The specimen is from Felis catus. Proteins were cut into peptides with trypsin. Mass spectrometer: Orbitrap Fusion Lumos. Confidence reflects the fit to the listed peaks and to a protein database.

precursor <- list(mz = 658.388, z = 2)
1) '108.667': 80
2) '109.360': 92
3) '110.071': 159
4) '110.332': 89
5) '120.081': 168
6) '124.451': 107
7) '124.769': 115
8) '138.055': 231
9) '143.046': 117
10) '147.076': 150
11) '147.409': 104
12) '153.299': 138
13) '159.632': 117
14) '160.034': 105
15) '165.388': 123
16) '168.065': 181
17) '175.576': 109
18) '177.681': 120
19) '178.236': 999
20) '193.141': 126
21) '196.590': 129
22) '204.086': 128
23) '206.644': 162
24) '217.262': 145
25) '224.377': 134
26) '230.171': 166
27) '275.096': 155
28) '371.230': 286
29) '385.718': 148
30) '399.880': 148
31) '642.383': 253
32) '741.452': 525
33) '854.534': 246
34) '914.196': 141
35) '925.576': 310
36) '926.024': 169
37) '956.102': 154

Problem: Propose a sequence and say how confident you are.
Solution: [+229.1629]-LMPAVLAMIQ
Confidence in the match: 99%

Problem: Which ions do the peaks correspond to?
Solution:
147.076: y1
230.171: intact tag
642.383: b4
741.452: b5
854.534: b6
925.576: b7